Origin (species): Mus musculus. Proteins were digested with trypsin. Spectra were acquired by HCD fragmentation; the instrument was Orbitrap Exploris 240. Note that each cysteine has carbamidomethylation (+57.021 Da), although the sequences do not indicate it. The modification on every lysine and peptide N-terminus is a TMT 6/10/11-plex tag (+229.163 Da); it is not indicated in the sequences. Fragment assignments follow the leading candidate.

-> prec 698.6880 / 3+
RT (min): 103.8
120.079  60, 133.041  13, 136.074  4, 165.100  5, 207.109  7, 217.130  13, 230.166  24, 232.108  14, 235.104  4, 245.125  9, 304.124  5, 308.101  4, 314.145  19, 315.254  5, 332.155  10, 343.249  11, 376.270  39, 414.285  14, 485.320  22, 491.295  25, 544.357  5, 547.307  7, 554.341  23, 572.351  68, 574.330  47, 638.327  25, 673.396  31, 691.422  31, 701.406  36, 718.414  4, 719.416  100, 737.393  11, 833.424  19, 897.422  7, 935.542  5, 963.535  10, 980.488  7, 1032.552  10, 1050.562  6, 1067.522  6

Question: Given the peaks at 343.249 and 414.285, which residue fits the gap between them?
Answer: Gap 71.036: alanine (A), residue mass 71.037.

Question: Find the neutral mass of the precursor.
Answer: A neutral mass of 2093.042 Da follows from (m/z − 1.00728) × 3.

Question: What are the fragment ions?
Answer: immonium F 120.079 | immonium C(cam) 133.041 | SF-CO internal 207.109 | FP-CO internal 217.130 | tag ion 230.166 | SF internal 235.104 | FP internal 245.125 | FC internal 308.101 | SFP-H2O internal 314.145 | a1 315.254 | SFP internal 332.155 | b1 343.249 | y1 376.270 | b2 414.285 | b3 485.320 | y2 491.295 | a4 544.357 | b4-H2O 554.341 | b4 572.351 | y3-CH4SO 574.330 | y3 638.327 | y4-CH4SO 673.396 | a5 691.422 | b5-H2O 701.406 | b5 719.416 | y4 737.393 | y5-CH4SO 833.424 | y5 897.422 | a7 935.542 | b7 963.535 | y6-CH4SO 980.488 | b8-H2O 1032.552 | b8 1050.562 | y7-CH4SO 1067.522

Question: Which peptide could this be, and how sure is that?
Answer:
1. IAASFPFSFCVM(ox)DK - 0.99

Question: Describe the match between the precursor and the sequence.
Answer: theoretical_mz=698.6983; error=-14.8 ppm.

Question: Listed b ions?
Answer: b1, b2, b3, b4, b5, b7 and b8.